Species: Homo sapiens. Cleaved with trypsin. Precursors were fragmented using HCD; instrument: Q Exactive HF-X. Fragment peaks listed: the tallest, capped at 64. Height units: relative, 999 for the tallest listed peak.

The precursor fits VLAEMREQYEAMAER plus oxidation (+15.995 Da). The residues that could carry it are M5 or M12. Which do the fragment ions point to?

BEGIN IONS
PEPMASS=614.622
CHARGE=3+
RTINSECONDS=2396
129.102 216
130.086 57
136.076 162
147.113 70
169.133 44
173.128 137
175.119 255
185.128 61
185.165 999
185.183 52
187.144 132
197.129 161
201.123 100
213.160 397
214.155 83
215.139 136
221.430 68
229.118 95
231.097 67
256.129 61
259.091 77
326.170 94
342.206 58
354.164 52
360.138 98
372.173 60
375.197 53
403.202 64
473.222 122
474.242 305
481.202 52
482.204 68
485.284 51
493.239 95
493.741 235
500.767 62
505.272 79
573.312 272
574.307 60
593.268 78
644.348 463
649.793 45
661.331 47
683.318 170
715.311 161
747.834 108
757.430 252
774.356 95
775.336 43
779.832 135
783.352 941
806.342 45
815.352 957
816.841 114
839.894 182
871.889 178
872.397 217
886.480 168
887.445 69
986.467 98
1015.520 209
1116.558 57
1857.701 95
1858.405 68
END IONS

M12 is the modified position, so the peptide reads VLAEMREQYEAM[+15.9949]AER. The observation of y5 at 593.268 and y10(2+) at 649.793 is consistent with M12 and inconsistent with M5.

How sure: 0.99
Peak labels:
| m/z | ion |
|---|---|
| 175.119 | y1 |
| 375.197 | y3 |
| 593.268 | y5 |
| 649.793 | y10(2+) |
| 715.311 | y11(2+) |
| 779.832 | y12(2+) |
| 815.352 | y13(2+) |
| 871.889 | y14(2+) |
| 213.160 | b2 |
| 747.834 | y12-64(2+) |
| 783.352 | y13-64(2+) |
| 806.342 | y13-18(2+) |
| 839.894 | y14-64(2+) |
| 185.165 | a2 |
| 136.076 | Imm-Y |
| 872.397 | y14(2+) iso1 |